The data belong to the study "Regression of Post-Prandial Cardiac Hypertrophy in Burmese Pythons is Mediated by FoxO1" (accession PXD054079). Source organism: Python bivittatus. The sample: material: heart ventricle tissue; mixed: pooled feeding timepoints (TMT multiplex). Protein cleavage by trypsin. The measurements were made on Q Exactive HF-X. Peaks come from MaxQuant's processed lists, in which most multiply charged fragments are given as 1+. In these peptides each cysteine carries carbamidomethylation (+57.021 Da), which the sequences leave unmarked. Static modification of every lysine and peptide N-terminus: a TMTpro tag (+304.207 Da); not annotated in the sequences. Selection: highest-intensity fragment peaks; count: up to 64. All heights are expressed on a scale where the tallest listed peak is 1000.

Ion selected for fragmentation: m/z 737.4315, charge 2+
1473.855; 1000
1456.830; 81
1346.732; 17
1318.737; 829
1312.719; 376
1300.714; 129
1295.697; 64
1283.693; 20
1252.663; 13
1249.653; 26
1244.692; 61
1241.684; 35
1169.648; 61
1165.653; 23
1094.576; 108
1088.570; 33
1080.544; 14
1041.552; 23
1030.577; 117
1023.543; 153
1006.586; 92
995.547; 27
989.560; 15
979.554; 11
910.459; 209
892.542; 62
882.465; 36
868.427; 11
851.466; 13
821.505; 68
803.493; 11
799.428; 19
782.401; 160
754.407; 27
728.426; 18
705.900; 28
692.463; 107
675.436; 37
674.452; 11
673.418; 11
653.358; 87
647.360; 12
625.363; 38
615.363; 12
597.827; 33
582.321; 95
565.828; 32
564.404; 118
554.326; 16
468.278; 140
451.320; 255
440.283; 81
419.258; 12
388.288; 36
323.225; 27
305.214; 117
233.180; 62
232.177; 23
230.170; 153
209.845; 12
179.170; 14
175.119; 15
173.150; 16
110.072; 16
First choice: YNAEQLK 99%
Modifications: only the fixed ones
Elemental formula: C54[13C]14H110N12[15N]4O19
Error: +0.0 ppm
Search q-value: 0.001
Measured neutral mass: 1472.848 Da
Stretches of unproven order: none
Fragment assignments:
1473.855; 1000 [parent]
1456.830; 81 [none]
1346.732; 17 [none]
1318.737; 829 [none]
1312.719; 376 [none]
1300.714; 129 [none]
1295.697; 64 [none]
1283.693; 20 [none]
1252.663; 13 [none]
1249.653; 26 [none]
1244.692; 61 [none]
1241.684; 35 [none]
1169.648; 61 [none]
1165.653; 23 [none]
1094.576; 108 [none]
1088.570; 33 [none]
1080.544; 14 [none]
1041.552; 23 [none]
1030.577; 117 [none]
1023.543; 153 [b6]
1006.586; 92 [y6]
995.547; 27 [a6]
989.560; 15 [y6-NH3]
979.554; 11 [none]
910.459; 209 [b5]
892.542; 62 [y5]
882.465; 36 [a5]
868.427; 11 [none]
851.466; 13 [none]
821.505; 68 [y4]
803.493; 11 [y4-H2O]
799.428; 19 [none]
782.401; 160 [b4]
754.407; 27 [a4]
728.426; 18 [parent-H2O++]
705.900; 28 [none]
692.463; 107 [y3]
675.436; 37 [y3-NH3]
674.452; 11 [y3-H2O]
673.418; 11 [none]
653.358; 87 [b3]
647.360; 12 [none]
625.363; 38 [a3]
615.363; 12 [none]
597.827; 33 [none]
582.321; 95 [b2]
565.828; 32 [none]
564.404; 118 [y2]
554.326; 16 [a2]
468.278; 140 [b1]
451.320; 255 [y1]
440.283; 81 [a1]
419.258; 12 [none]
388.288; 36 [none]
323.225; 27 [none]
305.214; 117 [whole tag]
233.180; 62 [none]
232.177; 23 [none]
230.170; 153 [none]
209.845; 12 [none]
179.170; 14 [none]
175.119; 15 [none]
173.150; 16 [none]
110.072; 16 [none]